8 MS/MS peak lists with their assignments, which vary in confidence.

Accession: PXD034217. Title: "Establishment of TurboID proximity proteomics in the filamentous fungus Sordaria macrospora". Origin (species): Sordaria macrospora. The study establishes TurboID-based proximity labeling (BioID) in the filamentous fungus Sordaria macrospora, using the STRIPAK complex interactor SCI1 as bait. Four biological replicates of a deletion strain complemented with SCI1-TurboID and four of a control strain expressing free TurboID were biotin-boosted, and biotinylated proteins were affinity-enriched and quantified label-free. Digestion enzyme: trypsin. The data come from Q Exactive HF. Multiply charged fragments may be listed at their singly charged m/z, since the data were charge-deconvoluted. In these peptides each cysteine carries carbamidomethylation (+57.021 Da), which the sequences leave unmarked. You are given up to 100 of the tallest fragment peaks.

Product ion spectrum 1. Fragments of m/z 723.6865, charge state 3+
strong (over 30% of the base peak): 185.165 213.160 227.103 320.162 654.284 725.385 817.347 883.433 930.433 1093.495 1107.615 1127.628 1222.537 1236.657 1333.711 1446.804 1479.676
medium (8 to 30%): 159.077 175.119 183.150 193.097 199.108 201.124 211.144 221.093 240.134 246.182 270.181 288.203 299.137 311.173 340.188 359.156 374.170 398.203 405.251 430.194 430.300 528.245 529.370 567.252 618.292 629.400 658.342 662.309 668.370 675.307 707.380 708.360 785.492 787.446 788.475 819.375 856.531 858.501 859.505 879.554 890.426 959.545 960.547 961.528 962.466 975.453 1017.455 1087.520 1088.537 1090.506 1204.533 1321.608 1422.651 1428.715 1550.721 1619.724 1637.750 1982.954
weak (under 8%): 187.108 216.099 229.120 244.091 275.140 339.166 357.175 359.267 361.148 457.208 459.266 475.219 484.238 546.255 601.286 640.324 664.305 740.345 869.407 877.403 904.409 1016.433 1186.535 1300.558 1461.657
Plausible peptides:
  LVGYVSAGTVEYLYSHADD(-h2o)K (0.55)
  LVGYVSAGTVEYLYSHAD(-h2o)DK (0.35)
Localization is not certain.
Precursor neutral mass: 2168.038 Da
Matched peaks, assuming the first:
m/z 359.156: y3 +DD(-h2o)K
m/z 430.194: y4 +A
m/z 567.252: y5 +H
m/z 654.284: y6 +S
m/z 817.347: y7 +Y
m/z 930.433: y8 +L
m/z 1093.495: y9 +Y
m/z 1222.537: y10 +E
m/z 1321.608: y11 +V
m/z 1422.651: y12 +T
m/z 1479.676: y13 +G
m/z 740.345: y13 2+
m/z 1550.721: y14 +A
m/z 1637.750: y15 +S
m/z 819.375: y15 2+
m/z 213.160: b2 +LV
m/z 270.181: b3 +G
m/z 227.103: y2-NH3
m/z 457.208: y8-NH3 2+
m/z 1204.533: y10-H2O
m/z 1461.657: y13-H2O
m/z 1619.724: y15-H2O
m/z 185.165: a2
m/z 216.099: SAG internal
m/z 320.162: VGY internal

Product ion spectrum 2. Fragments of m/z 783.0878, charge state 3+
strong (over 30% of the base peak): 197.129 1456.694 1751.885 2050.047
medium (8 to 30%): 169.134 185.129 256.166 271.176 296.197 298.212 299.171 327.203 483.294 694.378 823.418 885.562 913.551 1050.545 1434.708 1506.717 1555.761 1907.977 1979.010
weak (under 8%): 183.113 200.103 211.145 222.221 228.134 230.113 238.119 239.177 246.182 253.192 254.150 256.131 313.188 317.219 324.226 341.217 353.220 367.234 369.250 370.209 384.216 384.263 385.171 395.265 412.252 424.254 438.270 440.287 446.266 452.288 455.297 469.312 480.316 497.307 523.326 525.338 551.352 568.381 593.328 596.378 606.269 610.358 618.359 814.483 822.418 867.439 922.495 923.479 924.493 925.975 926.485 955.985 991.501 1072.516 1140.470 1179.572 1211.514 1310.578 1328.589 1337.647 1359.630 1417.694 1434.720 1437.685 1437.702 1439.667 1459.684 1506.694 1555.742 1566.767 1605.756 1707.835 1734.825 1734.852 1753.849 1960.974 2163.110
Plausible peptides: none found
Precursor neutral mass: 2346.242 Da

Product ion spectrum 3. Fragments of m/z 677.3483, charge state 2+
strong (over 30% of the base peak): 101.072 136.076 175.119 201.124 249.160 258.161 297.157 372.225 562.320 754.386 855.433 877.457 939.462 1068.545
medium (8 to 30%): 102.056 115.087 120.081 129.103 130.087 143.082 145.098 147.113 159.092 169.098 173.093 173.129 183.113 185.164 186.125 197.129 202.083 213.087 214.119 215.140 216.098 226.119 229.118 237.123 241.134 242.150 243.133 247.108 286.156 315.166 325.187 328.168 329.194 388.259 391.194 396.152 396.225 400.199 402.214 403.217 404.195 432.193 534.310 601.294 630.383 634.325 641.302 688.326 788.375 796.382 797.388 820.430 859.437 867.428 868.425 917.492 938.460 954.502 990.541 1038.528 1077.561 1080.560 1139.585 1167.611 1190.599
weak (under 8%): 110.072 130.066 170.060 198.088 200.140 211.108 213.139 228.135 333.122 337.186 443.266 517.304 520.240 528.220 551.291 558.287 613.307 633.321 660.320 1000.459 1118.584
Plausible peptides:
  WVNVTGN(-nh3)GTLPGR (0.70)
Precursor neutral mass: 1352.682 Da
Matched peaks:
m/z 175.119: y1 +R
m/z 329.194: y3 +PG
m/z 754.386: y8
m/z 855.433: y9 +T
m/z 954.502: y10 +V
m/z 1068.545: y11 +N
m/z 1167.611: y12 +V
m/z 286.156: b2 +WV
m/z 400.199: b3 +N
m/z 258.161: a2
m/z 159.092: Imm-W

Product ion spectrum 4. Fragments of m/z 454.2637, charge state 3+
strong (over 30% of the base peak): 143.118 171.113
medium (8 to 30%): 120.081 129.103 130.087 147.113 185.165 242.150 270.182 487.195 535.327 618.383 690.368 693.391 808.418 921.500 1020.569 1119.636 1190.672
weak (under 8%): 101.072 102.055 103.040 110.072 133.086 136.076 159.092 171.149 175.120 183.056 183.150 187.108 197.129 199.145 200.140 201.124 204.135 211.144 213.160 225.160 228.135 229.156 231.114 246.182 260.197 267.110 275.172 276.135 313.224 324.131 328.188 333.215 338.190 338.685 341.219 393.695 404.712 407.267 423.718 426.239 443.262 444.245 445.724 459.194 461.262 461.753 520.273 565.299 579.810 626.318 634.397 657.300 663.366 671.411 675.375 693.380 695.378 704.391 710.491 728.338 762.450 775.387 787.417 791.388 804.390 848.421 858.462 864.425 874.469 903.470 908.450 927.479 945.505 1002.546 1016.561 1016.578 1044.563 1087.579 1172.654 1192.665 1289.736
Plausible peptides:
  AVAVVIDPIQSVK + a sodium ion in place of a proton (+21.982 Da) (site open) (0.90)
Precursor neutral mass: 1359.769 Da
Matched peaks:
m/z 147.113: y1 +K
m/z 246.182: y2 +V
m/z 333.215: y3 +S
m/z 671.411: y6 +PIQ
m/z 808.418: y7 +D(na)
m/z 404.712: y7 2+
m/z 921.500: y8 +I
m/z 461.262: y8 2+
m/z 1020.569: y9 +V
m/z 1119.636: y10 +V
m/z 1190.672: y11 +A
m/z 1289.736: y12 +V
m/z 171.113: b2 +AV
m/z 242.150: b3 +A
m/z 341.219: b4 +V
m/z 129.103: y1-H2O
m/z 130.087: y1-NH3
m/z 229.156: y2-NH3
m/z 443.262: y4-H2O
m/z 444.245: y4-NH3
m/z 791.388: y7-NH3
m/z 1002.546: y9-H2O
m/z 1172.654: y11-H2O
m/z 143.118: a2
m/z 313.224: a4
m/z 171.149: VV-CO internal
m/z 183.150: PI-CO internal
m/z 185.165: VI-CO internal
m/z 187.108: SV internal
m/z 199.145: VV internal
m/z 211.144: PI internal
m/z 213.160: VI internal
m/z 270.182: VAV internal
m/z 101.072: Imm-Q

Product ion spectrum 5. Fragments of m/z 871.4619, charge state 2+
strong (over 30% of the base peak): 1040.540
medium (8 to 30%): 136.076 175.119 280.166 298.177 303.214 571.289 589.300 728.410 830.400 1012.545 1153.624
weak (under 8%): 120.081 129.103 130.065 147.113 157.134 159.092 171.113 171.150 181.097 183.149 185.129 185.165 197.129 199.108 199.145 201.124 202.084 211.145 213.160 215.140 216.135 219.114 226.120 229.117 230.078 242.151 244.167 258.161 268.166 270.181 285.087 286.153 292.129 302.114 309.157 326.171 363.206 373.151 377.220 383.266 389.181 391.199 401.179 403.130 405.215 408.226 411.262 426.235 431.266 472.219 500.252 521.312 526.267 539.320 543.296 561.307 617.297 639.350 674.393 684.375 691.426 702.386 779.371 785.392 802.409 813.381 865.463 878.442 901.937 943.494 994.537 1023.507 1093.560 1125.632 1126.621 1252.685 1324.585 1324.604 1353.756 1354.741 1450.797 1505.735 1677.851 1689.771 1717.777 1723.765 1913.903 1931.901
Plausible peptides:
  AGYPTVIPIPGAT(fo)TAER (0.35)
  AGYPTVIPIPGATT(fo)AER (0.35)
Localization is not certain.
Precursor neutral mass: 1740.909 Da
Matched peaks, assuming the first:
m/z 175.119: y1 +R
m/z 830.400: y8
m/z 943.494: y9 +I
m/z 1040.540: y10 +P
m/z 1153.624: y11 +I
m/z 1252.685: y12 +V
m/z 1353.756: y13 +T
m/z 1450.797: y14 +P
m/z 292.129: b3 +AGY
m/z 389.181: b4 +P
m/z 589.300: b6 +TV
m/z 702.386: b7 +I
m/z 286.153: y2-H2O
m/z 813.381: y8-NH3
m/z 1023.507: y10-NH3
m/z 472.219: b5-H2O
m/z 571.289: b6-H2O
m/z 684.375: b7-H2O
m/z 561.307: a6
m/z 674.393: a7
m/z 171.113: PT-CO internal
m/z 181.097: PT-H2O internal
m/z 183.149: IP-CO internal
m/z 185.165: VI-CO internal
m/z 199.108: PT internal
m/z 201.124: TV internal
m/z 211.145: IP internal
m/z 213.160: VI internal
m/z 226.120: PGA internal
m/z 268.166: IPG internal
m/z 280.166: PTV-H2O internal
m/z 298.177: PTV internal
m/z 411.262: PTVI internal
m/z 136.076: Imm-Y

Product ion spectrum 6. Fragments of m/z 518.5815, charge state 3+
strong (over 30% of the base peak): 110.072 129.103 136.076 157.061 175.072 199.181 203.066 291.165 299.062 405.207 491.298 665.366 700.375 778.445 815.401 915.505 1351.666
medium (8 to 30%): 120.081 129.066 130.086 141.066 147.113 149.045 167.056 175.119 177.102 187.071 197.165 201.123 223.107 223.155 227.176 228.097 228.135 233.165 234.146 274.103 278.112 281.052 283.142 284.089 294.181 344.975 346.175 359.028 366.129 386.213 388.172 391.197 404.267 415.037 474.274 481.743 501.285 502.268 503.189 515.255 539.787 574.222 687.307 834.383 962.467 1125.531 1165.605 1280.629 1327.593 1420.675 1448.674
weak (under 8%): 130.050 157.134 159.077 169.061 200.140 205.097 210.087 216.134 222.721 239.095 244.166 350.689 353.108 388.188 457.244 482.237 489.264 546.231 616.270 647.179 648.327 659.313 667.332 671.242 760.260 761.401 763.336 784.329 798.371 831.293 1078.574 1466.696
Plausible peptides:
  SS(fo)ADSYHLFINGSK (0.30)
  (fo)-SSADSYHLFINGSK (0.25)
  S(fo)SADSYHLFINGSK (0.25)
  SSADS(fo)YHLFINGSK (0.10)
Localization is not certain.
Precursor neutral mass: 1552.723 Da
Matched peaks, assuming the first:
m/z 147.113: y1 +K
m/z 234.146: y2 +S
m/z 291.165: y3 +G
m/z 405.207: y4 +N
m/z 665.366: y6 +FI
m/z 778.445: y7 +L
m/z 915.505: y8 +H
m/z 1078.574: y9 +Y
m/z 539.787: y9 2+
m/z 1165.605: y10 +S
m/z 1280.629: y11 +D
m/z 1351.666: y12 +A
m/z 1466.696: y13 +S(fo)
m/z 203.066: b2 +SS(fo)
m/z 274.103: b3 +A
m/z 129.103: y1-H2O
m/z 130.086: y1-NH3
m/z 216.134: y2-H2O
m/z 388.188: y4-NH3
m/z 648.327: y6-NH3
m/z 667.332: y12-H2O 2+
m/z 1448.674: y13-H2O
m/z 175.072: a2
m/z 159.077: S(fo)A-CO internal
m/z 169.061: S(fo)A-H2O internal
m/z 187.071: S(fo)A internal
m/z 200.140: IN-CO internal
m/z 228.135: IN internal
m/z 366.129: DSY internal
m/z 503.189: DSYH internal
m/z 110.072: Imm-H
m/z 120.081: Imm-F
m/z 136.076: Imm-Y

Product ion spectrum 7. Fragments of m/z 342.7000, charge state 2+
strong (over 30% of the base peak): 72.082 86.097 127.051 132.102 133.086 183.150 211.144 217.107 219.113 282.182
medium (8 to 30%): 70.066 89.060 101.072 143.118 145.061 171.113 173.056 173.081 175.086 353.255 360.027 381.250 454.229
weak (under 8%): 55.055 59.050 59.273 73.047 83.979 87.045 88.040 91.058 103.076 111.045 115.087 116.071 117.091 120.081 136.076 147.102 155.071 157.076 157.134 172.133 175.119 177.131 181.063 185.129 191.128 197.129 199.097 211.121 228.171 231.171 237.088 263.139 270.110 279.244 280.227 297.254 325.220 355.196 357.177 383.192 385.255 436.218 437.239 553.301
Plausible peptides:
  GDPLAVL (0.90)
Mass error: +0.1 ppm
Explained intensity: 45%
Precursor neutral mass: 683.385 Da
Peptide ends: one end was not made by the enzyme
Matched peaks:
m/z 132.102: y1 +L
m/z 231.171: y2 +V
m/z 173.056: b2 +GD
m/z 270.110: b3 +P
m/z 383.192: b4 +L
m/z 454.229: b5 +A
m/z 553.301: b6 +V
m/z 436.218: b5-H2O
m/z 145.061: a2
m/z 355.196: a4
m/z 282.182: PLA internal
m/z 381.250: PLAV internal
m/z 70.066: Imm-P
m/z 72.082: Imm-V
m/z 86.097: Imm-L/I
m/z 88.040: Imm-D

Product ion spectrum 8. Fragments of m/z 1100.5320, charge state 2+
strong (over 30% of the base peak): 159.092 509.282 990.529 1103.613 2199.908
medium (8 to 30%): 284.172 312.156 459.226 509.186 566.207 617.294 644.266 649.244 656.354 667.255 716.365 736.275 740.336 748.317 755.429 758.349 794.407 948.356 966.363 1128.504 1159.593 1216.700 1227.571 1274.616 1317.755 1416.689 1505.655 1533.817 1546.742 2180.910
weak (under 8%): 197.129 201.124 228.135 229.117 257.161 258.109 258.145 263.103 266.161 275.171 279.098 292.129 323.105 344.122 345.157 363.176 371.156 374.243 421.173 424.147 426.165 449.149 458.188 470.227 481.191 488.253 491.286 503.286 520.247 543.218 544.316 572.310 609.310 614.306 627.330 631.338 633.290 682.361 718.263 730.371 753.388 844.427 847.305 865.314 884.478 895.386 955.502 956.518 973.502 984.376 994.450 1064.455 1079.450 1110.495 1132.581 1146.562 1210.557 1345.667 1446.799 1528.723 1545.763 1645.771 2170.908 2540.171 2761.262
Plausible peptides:
  (fo)-MYWGTSETLLPVYQEVQK (0.90)
Mass error: -2.9 ppm
Explained intensity: 45%
Precursor neutral mass: 2199.049 Da
Matched peaks:
m/z 275.171: y2 +QK
m/z 374.243: y3 +V
m/z 503.286: y4 +E
m/z 631.338: y5 +Q
m/z 794.407: y6 +Y
m/z 990.529: y8 +PV
m/z 1103.613: y9 +L
m/z 1216.700: y10 +L
m/z 1317.755: y11 +T
m/z 1446.799: y12 +E
m/z 1533.817: y13 +S
m/z 323.105: b2 +(fo)-MY
m/z 509.186: b3 +W
m/z 566.207: b4 +G
m/z 667.255: b5 +T
m/z 984.376: b8 +SET
m/z 1210.557: b10 +LL
m/z 257.161: y2-H2O
m/z 258.145: y2-NH3
m/z 614.306: y5-NH3
m/z 973.502: y8-NH3
m/z 649.244: b5-H2O
m/z 736.275: b6-H2O
m/z 865.314: b7-H2O
m/z 966.363: b8-H2O
m/z 1079.450: b9-H2O
m/z 481.191: a3
m/z 345.157: WGT internal
m/z 421.173: YQE internal
m/z 488.253: PVYQ internal
m/z 617.294: PVYQE internal
m/z 716.365: PVYQEV internal
m/z 159.092: Imm-W